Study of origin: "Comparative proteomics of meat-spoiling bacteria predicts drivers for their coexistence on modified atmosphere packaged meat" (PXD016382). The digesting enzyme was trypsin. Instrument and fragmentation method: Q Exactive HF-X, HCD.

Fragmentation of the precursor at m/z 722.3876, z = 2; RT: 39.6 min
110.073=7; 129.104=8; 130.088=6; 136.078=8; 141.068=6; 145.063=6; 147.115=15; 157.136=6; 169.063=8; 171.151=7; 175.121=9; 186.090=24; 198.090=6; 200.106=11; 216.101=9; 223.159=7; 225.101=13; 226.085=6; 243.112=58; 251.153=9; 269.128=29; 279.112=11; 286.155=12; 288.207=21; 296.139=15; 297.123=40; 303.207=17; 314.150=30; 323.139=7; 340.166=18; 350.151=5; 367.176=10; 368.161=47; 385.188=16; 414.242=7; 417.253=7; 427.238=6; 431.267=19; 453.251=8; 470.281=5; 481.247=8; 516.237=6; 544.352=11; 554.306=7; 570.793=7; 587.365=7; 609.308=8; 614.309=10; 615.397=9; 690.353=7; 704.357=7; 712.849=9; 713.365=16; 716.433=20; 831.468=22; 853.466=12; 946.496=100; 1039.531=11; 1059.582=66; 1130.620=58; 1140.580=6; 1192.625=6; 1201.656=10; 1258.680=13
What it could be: {"ANGAAIDDTAIQGVK": "95%"}
Mods: none
Calculated monoisotopic mass: 1442.7365 Da
Mass error: +16.7 ppm
Cleavages seen: 11 of 14
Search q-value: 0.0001
Labelled peaks:
110.073=7 = none; 129.104=8 = y1-H2O; 130.088=6 = y1-NH3; 136.078=8 = none; 141.068=6 = none; 145.063=6 = none; 147.115=15 = y1; 157.136=6 = none; 169.063=8 = b2-NH3; 171.151=7 = none; 175.121=9 = none; 186.090=24 = b2; 198.090=6 = none; 200.106=11 = int. GAA; 216.101=9 = none; 223.159=7 = none; 225.101=13 = b3-H2O; 226.085=6 = b3-NH3; 243.112=58 = b3; 251.153=9 = none; 269.128=29 = none; 279.112=11 = none; 286.155=12 = a4; 288.207=21 = none; 296.139=15 = b4-H2O; 297.123=40 = b4-NH3; 303.207=17 = y3; 314.150=30 = b4; 323.139=7 = none; 340.166=18 = none; 350.151=5 = none; 367.176=10 = b5-H2O; 368.161=47 = b5-NH3; 385.188=16 = b5; 414.242=7 = y4-NH3; 417.253=7 = none; 427.238=6 = none; 431.267=19 = y4; 453.251=8 = none; 470.281=5 = none; 481.247=8 = b6-NH3; 516.237=6 = none; 544.352=11 = y5; 554.306=7 = none; 570.793=7 = none; 587.365=7 = none; 609.308=8 = none; 614.309=10 = none; 615.397=9 = none; 690.353=7 = none; 704.357=7 = none; 712.849=9 = none; 713.365=16 = none; 716.433=20 = y7; 831.468=22 = y8; 853.466=12 = none; 946.496=100 = y9; 1039.531=11 = none; 1059.582=66 = y10; 1130.620=58 = y11; 1140.580=6 = none; 1192.625=6 = none; 1201.656=10 = y12; 1258.680=13 = y13